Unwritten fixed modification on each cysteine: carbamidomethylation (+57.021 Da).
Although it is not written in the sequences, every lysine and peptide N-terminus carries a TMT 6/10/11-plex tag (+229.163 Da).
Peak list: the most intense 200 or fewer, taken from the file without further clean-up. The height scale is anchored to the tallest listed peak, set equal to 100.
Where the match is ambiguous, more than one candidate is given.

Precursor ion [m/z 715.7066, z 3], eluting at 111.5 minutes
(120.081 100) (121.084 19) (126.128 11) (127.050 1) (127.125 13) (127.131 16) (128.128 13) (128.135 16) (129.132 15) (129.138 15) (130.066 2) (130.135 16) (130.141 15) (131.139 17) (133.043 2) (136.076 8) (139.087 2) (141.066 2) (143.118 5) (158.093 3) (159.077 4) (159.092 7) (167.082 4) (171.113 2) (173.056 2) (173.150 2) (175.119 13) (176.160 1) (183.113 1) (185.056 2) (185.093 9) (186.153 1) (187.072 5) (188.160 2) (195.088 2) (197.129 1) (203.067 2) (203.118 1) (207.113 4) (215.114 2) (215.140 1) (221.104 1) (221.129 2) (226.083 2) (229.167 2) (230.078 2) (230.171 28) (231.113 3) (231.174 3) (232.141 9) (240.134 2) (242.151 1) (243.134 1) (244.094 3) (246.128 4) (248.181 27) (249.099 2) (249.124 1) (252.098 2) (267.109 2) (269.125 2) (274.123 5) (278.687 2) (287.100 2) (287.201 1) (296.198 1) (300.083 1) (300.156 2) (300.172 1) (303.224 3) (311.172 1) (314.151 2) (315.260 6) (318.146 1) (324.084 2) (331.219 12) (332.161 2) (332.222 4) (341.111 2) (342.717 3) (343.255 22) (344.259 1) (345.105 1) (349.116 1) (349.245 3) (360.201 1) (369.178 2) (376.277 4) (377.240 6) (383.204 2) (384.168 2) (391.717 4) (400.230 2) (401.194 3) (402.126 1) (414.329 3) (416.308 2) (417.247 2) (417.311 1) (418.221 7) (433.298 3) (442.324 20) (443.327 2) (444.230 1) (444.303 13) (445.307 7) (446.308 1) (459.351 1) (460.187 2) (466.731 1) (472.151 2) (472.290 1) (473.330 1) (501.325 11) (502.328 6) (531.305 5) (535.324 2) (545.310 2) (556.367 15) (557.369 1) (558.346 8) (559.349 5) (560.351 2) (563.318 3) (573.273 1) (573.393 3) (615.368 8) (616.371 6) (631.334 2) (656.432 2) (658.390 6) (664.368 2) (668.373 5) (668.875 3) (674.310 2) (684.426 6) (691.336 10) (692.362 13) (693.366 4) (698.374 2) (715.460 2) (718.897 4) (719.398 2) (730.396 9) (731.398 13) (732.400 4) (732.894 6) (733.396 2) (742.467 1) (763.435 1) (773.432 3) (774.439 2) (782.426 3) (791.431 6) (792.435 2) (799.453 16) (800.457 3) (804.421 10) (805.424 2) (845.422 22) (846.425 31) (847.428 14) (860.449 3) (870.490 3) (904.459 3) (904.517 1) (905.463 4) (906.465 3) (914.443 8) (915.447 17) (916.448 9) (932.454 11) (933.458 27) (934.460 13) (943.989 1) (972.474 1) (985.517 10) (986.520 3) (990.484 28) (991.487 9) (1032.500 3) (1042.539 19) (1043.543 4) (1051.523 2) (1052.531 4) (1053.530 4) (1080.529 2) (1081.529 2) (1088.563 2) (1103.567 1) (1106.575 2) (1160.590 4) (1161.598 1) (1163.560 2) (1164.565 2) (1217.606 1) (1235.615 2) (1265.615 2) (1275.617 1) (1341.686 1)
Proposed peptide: LVNQDADGIGEICLWGR
Posterior probability: 99%
PTMs: only the fixed ones
Theoretical neutral mass: 2144.0887 Da
Precursor mass error: +4.3 ppm
Bonds covered: 16 of 16
From protein: Long-chain-fatty-acid--CoA ligase ACSBG1 (Acsbg1, Q99PU5)
Position in protein: 504-520
Precursor neutral mass: 2144.098 Da
Order taken from the database: none
Labelled peaks: [(126.128, "reporter ion"), (127.125, "reporter ion"), (127.131, "reporter ion"), (128.128, "reporter ion"), (128.135, "reporter ion"), (129.132, "reporter ion"), (129.138, "reporter ion"), (130.135, "reporter ion"), (130.141, "reporter ion"), (131.139, "reporter ion"), (133.043, "imm(C(cam))"), (158.093, "y1-17"), (159.092, "imm(W)"), (175.119, "y1"), (215.114, "y2-17"), (230.171, "tag ion"), (231.174, "tag ion isotope"), (232.141, "y2"), (244.094, "int ADG"), (300.156, "int IGE"), (315.260, "a1"), (343.255, "b1"), (344.259, "b1 isotope"), (401.194, "y3-17"), (414.329, "a2"), (418.221, "y3"), (442.324, "b2"), (443.327, "b2 isotope"), (460.187, "int GEIC"), (531.305, "y4"), (556.367, "b3"), (557.369, "b3 isotope"), (656.432, "a4"), (674.310, "y5-17"), (684.426, "b4"), (691.336, "y5"), (782.426, "b5-17"), (799.453, "b5"), (800.457, "b5 isotope"), (804.421, "y6"), (805.424, "y6 isotope"), (870.490, "b6"), (915.447, "y7-18"), (916.448, "y7-18 isotope"), (933.458, "y7"), (934.460, "y7 isotope"), (972.474, "y8-18"), (985.517, "b7"), (986.520, "b7 isotope"), (990.484, "y8"), (991.487, "y8 isotope"), (1042.539, "b8"), (1043.543, "b8 isotope"), (1103.567, "y9"), (1160.590, "y10"), (1161.598, "y10 isotope"), (1275.617, "y11"), (1341.686, "b11")]

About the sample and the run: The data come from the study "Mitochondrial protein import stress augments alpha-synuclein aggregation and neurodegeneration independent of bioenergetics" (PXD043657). Organism: Mus musculus. Recorded for this sample: material: spinal cord, Triton X-100 insoluble fraction; extract: 0.5% Triton X-100 insoluble fraction. The proteins had been digested by trypsin. The instrument in this experiment was Orbitrap Fusion Lumos.